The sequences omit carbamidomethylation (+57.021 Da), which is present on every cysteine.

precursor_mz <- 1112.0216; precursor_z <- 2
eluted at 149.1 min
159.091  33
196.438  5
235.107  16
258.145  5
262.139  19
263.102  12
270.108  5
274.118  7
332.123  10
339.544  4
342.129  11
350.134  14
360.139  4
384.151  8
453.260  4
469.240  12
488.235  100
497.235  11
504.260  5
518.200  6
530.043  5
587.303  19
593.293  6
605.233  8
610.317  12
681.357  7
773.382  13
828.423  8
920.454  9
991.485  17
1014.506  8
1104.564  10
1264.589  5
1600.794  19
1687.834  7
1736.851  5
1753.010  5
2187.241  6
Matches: {"DFSWSPGDNIIAFWVPEDK": 0.99}
Modified residues: none; Share of listed intensity explained: 81%; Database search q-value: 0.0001; Source protein: Eukaryotic translation initiation factor 3 subunit B (EIF3B, A0A671UUP7); Residues: 350-368; Species: Sparus aurata; Precursor neutral mass: 2222.029 Da; Residues the ladder does not order: D1-F2, P6-I10, P16-E17, D18-K19
Explained peaks: 159.091 (immonium W), 235.107 (a2), 262.139 (y2), 263.102 (b2), 270.108 (int PGD), 274.118 (int SW), 332.123 (b3-18), 342.129 (int PED), 350.134 (b3), 384.151 (int PGDN), 488.235 (y4), 497.235 (int PGDNI), 504.260 (int AFWV), 518.200 (b4-18), 587.303 (y5), 605.233 (b5-18), 610.317 (int PGDNII), 773.382 (y6), 920.454 (y7), 991.485 (y8), 1104.564 (y9), 1600.794 (y14), 1687.834 (y15)

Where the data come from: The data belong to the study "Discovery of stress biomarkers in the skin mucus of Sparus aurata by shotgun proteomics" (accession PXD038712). The biological material was derived from Sparus aurata. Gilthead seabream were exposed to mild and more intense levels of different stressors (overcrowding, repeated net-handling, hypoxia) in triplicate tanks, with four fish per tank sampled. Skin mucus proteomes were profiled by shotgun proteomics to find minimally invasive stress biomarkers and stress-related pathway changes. Sample conditions: material: skin mucus; treatment: hypoxia. Proteolysis: trypsin. Instrument used: Q Exactive.